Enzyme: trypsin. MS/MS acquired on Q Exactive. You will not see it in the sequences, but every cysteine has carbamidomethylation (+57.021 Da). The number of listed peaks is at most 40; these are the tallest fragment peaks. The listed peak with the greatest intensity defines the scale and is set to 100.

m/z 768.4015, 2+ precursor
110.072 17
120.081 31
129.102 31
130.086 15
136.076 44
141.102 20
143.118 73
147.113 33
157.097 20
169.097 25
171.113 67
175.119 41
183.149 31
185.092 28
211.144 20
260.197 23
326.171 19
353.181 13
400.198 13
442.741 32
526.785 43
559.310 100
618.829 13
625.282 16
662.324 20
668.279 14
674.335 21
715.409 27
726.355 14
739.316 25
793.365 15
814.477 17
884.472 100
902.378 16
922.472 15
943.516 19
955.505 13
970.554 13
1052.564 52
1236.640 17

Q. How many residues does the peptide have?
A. 15 amino acid residues.

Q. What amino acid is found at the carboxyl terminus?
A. It is lysine (K).

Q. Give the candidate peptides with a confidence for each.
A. {"GIEPSPAPLDPSDIK": 0.99}

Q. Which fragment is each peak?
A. 147.113 -> y1, 260.197 -> y2, 559.310 -> y5, 674.335 -> y6, 884.472 -> y8, 442.741 -> y8++, 955.505 -> y9, 1052.564 -> y10, 526.785 -> y10++, 1236.640 -> y12, 618.829 -> y12++, 171.113 -> b2, 129.102 -> y1-H2O, 130.086 -> y1-NH3, 143.118 -> a2, 141.102 -> internal PA-CO, 157.097 -> internal PS-CO, 169.097 -> internal PA, 183.149 -> internal PL-CO, 185.092 -> internal PS, 211.144 -> internal PL, 326.171 -> internal PLD, 353.181 -> internal PSPA, 625.282 -> internal PLDPSD

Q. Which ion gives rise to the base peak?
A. m/z 884.472 is due to y8, that is, the last 8 residues (PLDPSDIK), charge 1+.

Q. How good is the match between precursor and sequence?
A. m/z (calc) = 768.4012; error = +0.4 ppm.